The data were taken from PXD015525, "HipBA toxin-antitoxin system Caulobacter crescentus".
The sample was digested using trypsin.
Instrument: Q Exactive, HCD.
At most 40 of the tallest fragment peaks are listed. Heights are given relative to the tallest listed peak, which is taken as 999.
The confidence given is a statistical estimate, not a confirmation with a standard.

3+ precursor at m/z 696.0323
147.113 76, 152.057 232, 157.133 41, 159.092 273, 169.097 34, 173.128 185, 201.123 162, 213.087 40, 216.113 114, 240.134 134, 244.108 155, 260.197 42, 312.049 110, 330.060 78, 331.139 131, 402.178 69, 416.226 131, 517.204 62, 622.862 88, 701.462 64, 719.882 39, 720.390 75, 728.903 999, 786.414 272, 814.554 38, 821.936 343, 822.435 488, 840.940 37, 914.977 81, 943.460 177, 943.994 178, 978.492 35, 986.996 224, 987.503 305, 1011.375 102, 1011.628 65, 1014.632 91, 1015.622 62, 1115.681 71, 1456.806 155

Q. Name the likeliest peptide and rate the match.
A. ISGWADPDETAEIIRTAIK, secure

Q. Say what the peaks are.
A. y1 +K (147.11) | y2 +I (260.20) | y6 (701.46) | y7 +I (814.55) | y9 +AE (1014.63) | y10 +T (1115.68) | y11^2 +E (622.86) | y13 +PD (1456.81) | y13^2 (728.90) | y14^2 +D (786.41) | y15^2 +A (821.94) | y16^2 +W (914.98) | y18^2 +SG (987.00) | b2 +IS (201.12) | y13-NH3^2 (720.39) | y18-NH3^2 (978.49) | b3-H2O (240.13) | a2 (173.13) | int(DP) (213.09) | int(GW-CO) (216.11) | int(GW) (244.11) | int(SGW) (331.14) | int(SGWA) (402.18) | imm W (159.09) | y15^2 iso1 (822.44) | y18^2 iso1 (987.50)

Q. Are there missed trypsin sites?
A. Total missed: 1 (after R15).

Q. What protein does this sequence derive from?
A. Inorganic pyrophosphatase (ppa, Q9AC20), residues 153 to 171.

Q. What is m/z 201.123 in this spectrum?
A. Peak m/z 201.123 -> b2: the first 2 residues (IS), charge 1+.

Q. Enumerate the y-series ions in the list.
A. y1, y2, y6, y7, y9, y10, y11, y13, y14, y15, y16 and y18.